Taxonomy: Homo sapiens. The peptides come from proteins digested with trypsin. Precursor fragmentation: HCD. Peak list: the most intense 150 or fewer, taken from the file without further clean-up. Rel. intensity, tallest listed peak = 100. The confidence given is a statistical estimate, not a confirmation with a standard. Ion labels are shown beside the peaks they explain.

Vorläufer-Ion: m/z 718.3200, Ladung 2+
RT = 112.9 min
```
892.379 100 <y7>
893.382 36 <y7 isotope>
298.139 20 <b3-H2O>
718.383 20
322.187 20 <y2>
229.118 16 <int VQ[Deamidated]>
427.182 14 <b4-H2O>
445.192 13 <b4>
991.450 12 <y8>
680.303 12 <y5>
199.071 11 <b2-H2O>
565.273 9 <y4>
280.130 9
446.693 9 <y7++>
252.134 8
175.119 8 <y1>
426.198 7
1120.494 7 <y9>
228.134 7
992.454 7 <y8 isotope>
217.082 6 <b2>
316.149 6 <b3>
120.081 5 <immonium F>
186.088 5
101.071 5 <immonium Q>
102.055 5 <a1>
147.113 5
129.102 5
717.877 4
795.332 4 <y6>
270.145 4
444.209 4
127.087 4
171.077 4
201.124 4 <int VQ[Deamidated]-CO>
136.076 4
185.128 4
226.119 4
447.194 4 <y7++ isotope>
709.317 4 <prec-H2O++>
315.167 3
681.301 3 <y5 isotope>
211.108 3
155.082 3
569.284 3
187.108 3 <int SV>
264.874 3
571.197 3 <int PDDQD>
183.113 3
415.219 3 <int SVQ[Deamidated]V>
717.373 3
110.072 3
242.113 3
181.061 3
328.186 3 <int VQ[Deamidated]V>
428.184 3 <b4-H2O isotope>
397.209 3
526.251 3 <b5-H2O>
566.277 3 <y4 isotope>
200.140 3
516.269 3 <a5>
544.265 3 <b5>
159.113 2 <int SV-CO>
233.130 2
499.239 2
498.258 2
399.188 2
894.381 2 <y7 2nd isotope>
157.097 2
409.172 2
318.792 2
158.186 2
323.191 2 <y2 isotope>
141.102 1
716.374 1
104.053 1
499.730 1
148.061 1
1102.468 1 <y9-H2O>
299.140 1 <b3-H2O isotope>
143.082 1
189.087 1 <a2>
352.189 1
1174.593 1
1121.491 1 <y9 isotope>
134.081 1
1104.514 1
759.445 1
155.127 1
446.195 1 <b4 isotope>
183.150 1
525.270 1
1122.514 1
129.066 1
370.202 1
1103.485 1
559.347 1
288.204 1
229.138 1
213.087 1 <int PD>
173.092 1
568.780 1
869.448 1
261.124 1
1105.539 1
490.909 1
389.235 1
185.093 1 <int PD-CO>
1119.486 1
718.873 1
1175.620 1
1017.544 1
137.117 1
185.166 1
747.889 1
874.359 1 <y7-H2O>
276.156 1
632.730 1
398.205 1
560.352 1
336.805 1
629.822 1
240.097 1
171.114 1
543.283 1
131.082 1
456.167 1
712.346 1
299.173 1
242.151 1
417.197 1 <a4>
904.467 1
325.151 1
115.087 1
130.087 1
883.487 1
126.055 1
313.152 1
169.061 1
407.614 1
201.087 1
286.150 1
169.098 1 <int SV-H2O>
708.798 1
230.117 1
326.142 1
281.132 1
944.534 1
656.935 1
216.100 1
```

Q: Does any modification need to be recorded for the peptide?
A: Yes, it carries deamidation on Q4.

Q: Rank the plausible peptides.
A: ESVQ[Deamidated]VPDDQDFR (secure, 99%)